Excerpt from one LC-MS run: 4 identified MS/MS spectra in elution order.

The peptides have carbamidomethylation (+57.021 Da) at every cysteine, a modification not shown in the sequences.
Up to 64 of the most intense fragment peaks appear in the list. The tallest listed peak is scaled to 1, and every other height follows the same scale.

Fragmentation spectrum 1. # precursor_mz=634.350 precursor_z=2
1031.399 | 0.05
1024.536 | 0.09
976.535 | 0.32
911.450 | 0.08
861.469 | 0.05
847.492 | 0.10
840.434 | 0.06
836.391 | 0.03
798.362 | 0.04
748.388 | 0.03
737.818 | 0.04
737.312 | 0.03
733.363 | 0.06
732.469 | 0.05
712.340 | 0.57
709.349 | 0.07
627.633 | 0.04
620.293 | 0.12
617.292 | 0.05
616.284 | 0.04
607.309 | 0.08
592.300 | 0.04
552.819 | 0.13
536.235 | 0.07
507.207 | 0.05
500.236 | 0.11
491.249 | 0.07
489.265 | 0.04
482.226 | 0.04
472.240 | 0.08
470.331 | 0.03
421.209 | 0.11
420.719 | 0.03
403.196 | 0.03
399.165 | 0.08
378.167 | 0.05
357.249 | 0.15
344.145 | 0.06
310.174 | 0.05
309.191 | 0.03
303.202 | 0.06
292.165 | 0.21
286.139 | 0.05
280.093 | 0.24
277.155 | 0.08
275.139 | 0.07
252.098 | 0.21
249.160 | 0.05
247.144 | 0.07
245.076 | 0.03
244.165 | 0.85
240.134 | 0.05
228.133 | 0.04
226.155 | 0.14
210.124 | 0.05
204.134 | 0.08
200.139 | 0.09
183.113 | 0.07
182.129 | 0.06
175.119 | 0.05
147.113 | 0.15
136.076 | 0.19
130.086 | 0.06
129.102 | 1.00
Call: YKQ(deam)DVYLLPK - 99%
Observed mass: 1266.685 Da
Stretches of unproven order: V5-Y6
Annotation: 129.10 y1-H2O+, 130.09 y1-NH3+, 136.08 imm(Y), 147.11 y1+, 226.16 y2-H2O+, 244.17 y2+, 275.14 b2-NH3+, 292.17 b2+, 344.15 int. Q(deam)DV, 357.25 y3+, 378.17 int. DVY, 403.20 b3-H2O+, 421.21 b3+, 470.33 y4+, 472.24 int. KQ(deam)DV, 491.25 int. DVYL, 507.21 int. Q(deam)DVY, 536.24 b4+, 552.82 y9++, 617.29 b5-H2O+, 732.47 y6+, 798.36 b6+, 847.49 y7+, 911.45 b7+, 976.54 y8+, 1024.54 b8+

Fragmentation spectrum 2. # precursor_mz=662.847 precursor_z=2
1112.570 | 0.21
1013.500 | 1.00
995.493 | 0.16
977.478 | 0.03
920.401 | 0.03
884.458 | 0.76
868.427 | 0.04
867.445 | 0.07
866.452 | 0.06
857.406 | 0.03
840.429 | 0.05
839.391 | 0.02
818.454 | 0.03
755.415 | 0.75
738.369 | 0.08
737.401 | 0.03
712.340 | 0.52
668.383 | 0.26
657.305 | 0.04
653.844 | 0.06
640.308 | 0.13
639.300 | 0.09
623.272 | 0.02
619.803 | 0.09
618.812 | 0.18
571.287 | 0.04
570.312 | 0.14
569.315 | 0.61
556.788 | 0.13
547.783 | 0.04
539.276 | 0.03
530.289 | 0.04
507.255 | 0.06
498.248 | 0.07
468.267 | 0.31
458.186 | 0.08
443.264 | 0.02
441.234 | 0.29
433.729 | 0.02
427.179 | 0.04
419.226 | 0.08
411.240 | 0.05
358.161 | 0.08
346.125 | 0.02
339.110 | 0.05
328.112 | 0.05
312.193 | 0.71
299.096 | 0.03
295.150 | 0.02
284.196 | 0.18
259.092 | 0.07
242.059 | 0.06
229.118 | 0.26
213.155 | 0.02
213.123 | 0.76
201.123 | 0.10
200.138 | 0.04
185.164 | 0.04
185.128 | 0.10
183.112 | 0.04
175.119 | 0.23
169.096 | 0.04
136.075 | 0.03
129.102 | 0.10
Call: (ac)-GIVEESVTGVHR - 99%
Observed mass: 1323.679 Da
Stretches of unproven order: G1-I2, G9-H11
Annotation: 175.12 y1+, 183.11 int. VT-H2O, 185.13 a2+, 201.12 int. VT, 213.12 b2+, 229.12 int. VE, 259.09 int. EE, 284.20 a3+, 295.15 y2-NH3+, 312.19 b3+, 328.11 int. EES-H2O, 346.13 int. EES, 358.16 int. VEE, 433.73 y8-H2O++, 441.23 b4+, 468.27 y4+, 498.25 y9-H2O++, 507.26 y9++, 547.78 y10-H2O++, 556.79 y10++, 569.32 y5+, 639.30 b6-H2O+, 653.84 prec-H2O++, 657.31 b6+, 668.38 y6+, 737.40 y7-H2O+, 738.37 b7-H2O+, 755.42 y7+, 866.45 y8-H2O+, 884.46 y8+, 1112.57 y10+

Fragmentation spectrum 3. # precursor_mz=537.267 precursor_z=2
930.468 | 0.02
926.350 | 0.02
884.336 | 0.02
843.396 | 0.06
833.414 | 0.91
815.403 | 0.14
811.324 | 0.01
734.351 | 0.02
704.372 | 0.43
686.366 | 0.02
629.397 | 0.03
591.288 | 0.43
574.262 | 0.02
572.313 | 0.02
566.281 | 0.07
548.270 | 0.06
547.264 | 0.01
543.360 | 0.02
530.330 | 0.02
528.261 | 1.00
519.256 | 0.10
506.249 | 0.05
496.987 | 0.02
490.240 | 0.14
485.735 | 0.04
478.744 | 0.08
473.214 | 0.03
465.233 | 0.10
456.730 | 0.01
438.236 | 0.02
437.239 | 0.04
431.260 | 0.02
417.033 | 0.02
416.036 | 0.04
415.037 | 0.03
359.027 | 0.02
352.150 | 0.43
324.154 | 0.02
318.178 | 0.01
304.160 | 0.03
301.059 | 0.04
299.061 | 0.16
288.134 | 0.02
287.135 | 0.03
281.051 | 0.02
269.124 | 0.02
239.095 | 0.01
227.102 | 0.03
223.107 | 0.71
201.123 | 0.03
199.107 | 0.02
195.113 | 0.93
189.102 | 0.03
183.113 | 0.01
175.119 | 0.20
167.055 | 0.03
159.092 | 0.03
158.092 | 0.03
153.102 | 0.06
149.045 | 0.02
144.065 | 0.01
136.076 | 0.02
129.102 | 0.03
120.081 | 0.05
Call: (ac)-TPELTWER - 99%
Observed mass: 1072.519 Da
Stretches of unproven order: none
Annotation: 144.07 b1+, 158.09 y1-NH3+, 159.09 imm(W), 175.12 y1+, 199.11 int. PE-CO, 223.11 b2-H2O+, 227.10 int. PE, 287.14 y2-NH3+, 288.13 int. TW, 304.16 y2+, 352.15 b3-H2O+, 456.73 y7-H2O++, 465.23 b4-H2O+, 473.21 y3-NH3+, 490.24 y3+, 528.26 prec-H2O++, 566.28 b5-H2O+, 574.26 y4-NH3+, 591.29 y4+, 686.37 y5-H2O+, 704.37 y5+, 815.40 y6-H2O+, 833.41 y6+, 930.47 y7+

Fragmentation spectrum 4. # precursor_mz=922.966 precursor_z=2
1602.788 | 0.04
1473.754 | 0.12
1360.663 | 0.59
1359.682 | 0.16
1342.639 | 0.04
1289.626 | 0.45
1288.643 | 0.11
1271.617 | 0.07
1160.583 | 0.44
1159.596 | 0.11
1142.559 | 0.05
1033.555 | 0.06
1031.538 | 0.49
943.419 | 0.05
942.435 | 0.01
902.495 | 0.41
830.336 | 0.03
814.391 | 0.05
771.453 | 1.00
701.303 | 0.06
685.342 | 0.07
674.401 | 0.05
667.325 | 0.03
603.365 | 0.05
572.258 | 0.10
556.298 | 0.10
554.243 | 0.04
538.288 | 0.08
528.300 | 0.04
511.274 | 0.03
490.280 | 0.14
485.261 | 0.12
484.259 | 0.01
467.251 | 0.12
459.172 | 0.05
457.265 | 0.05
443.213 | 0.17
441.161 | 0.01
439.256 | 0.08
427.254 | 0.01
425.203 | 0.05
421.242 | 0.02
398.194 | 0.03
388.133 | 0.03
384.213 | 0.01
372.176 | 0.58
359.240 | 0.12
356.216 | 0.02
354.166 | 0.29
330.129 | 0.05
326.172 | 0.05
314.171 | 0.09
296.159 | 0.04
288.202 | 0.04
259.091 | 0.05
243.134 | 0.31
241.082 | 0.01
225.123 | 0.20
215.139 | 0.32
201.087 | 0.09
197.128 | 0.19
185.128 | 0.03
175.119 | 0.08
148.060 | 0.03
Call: EIEIAEQ(deam)EMPALMALR - 90%
Protein: Adenosylhomocysteinase 3 (AHCYL2, Q96HN2)
Observed mass: 1843.917 Da
Stretches of unproven order: E1-I2
Annotation: 175.12 y1+, 185.13 int. IA, 201.09 int. AE, 215.14 a2+, 225.12 b2-H2O+, 241.08 int. EQ(deam)-H2O, 243.13 b2+, 259.09 int. EQ(deam), 288.20 y2+, 296.16 int. EIA-H2O, 314.17 int. EIA, 330.13 int. AEQ(deam), 354.17 b3-H2O+, 356.22 int. IEI, 359.24 y3+, 372.18 b3+, 388.13 int. EQ(deam)E, 427.25 int. IEIA, 443.21 int. EIAE, 457.27 a4+, 459.17 int. AEQ(deam)E, 467.25 b4-H2O+, 484.26 int. PALMA, 485.26 b4+, 490.28 y4+, 528.30 a5+, 538.29 b5-H2O+, 556.30 b5+, 603.37 y5+, 667.33 b6-H2O+, 674.40 y6+, 685.34 b6+, 771.45 y7+, 814.39 b7+, 902.50 y8+, 943.42 b8+, 1031.54 y9+, 1142.56 y10-H2O+, 1160.58 y10+, 1271.62 y11-H2O+, 1289.63 y11+, 1342.64 y12-H2O+, 1360.66 y12+, 1473.75 y13+, 1602.79 y14+

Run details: The biological material was derived from Homo sapiens. Digest: trypsin. Fragmentation | HCD.